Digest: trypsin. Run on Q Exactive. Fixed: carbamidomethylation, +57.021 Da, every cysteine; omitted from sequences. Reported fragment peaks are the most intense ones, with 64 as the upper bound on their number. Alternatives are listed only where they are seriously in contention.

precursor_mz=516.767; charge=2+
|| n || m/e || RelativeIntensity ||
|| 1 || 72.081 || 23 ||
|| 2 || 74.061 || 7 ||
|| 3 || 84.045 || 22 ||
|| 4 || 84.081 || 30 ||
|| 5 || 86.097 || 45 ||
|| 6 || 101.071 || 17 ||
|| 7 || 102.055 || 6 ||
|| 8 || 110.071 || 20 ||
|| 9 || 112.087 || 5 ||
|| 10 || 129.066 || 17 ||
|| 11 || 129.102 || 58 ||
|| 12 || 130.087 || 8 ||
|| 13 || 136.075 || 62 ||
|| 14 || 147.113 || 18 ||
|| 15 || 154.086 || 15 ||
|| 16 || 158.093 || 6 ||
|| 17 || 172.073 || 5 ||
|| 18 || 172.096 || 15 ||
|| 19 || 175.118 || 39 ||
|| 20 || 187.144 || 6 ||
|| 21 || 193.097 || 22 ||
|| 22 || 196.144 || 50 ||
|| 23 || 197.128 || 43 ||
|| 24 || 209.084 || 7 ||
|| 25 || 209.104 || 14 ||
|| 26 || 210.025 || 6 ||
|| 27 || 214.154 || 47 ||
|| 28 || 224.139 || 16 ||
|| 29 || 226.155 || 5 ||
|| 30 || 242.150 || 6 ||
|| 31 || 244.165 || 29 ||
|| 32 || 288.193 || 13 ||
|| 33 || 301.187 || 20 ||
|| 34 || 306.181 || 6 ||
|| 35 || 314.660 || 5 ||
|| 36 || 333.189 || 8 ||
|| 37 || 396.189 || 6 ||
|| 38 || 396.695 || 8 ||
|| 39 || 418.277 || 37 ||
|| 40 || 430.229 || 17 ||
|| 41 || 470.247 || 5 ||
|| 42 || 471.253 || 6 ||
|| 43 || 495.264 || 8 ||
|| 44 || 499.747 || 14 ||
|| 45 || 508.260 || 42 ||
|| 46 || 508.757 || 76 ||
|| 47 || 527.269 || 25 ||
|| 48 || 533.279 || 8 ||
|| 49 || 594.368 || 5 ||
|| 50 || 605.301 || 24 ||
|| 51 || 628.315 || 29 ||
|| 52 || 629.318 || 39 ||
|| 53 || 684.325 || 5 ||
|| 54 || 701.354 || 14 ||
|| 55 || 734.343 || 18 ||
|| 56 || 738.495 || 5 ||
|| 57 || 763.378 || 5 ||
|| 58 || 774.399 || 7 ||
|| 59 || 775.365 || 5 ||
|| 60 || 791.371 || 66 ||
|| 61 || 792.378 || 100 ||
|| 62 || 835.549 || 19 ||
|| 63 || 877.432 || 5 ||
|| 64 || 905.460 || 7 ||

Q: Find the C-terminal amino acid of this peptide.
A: That is arginine (R).

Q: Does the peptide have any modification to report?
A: No modifications to list.

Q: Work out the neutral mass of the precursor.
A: The value is 1031.519 Da, the product of (m/z − 1.00728) and 2.

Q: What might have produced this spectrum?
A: QIYTGHASR
ID confidence: 99%
Other possibilities: none close

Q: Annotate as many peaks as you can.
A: y1 175.118 | y3 333.189 | y4 470.247 | y5 527.269 | y6 628.315 | y6++ 314.660 | y7 791.371 | y7++ 396.189 | b2 242.150 | y1-NH3 158.093 | b2-H2O 224.139 | a1 101.071 | a2 214.154 | prec-NH3++ 508.260 | immonium T 74.061 | immonium Q-NH3 84.045 | immonium L/I 86.097 | immonium H 110.071 | immonium R-NH3 112.087 | immonium Y 136.075